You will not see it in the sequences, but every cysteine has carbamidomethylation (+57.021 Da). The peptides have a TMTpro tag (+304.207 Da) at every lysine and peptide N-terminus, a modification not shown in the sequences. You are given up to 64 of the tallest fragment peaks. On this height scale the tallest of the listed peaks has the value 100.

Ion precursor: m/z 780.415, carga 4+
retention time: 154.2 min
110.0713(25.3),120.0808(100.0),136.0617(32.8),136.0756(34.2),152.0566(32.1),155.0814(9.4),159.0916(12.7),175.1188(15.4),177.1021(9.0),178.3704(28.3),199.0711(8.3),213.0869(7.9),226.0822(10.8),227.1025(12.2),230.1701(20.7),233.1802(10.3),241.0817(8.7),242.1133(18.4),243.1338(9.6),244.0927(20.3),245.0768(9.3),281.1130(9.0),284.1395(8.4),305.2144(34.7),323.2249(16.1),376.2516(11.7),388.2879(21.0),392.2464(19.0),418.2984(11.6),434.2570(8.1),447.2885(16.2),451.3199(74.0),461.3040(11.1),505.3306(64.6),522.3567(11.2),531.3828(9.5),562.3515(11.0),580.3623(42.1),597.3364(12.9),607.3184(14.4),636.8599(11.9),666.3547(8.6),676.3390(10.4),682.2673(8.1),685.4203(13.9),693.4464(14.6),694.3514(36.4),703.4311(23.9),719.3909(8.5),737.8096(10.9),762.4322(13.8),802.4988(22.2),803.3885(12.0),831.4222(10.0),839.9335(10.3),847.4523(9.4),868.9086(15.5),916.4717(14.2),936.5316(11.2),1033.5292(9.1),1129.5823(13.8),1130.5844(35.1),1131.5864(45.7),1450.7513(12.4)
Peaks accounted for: 136.0756: immonium Y, 305.2144: tag ion, 392.2464: b1, 451.3199: y1, 505.3306: b2, 562.3515: y2-H2O, 580.3623: y2, 685.4203: b4-H2O, 693.4464: y3, 703.4311: b4, 802.4988: b5, 936.5316: y5
Suggested sequence: SIPTVNENLENYYLEVNELEK, strong
Molecular formula: C127[13C]14H222N28[15N]4O46
Monoisotopic mass: 3117.6367 Da
Share of listed intensity explained: 30%
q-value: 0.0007
From protein: Lumican (Lum, P51885)
Location: 268-288
Measured neutral mass: 3117.631 Da
Order taken from the database: P3-T4, N6-V16, N17-E18

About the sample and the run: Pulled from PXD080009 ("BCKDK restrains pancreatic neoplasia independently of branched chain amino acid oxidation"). Derived from Mus musculus. Experimental condition: material: pancreas tissue; extract: phosphopeptide enrichment (Fe-NTA). The digest was prepared with trypsin. Instrument used: Orbitrap Fusion Lumos. Fragmentation used: HCD.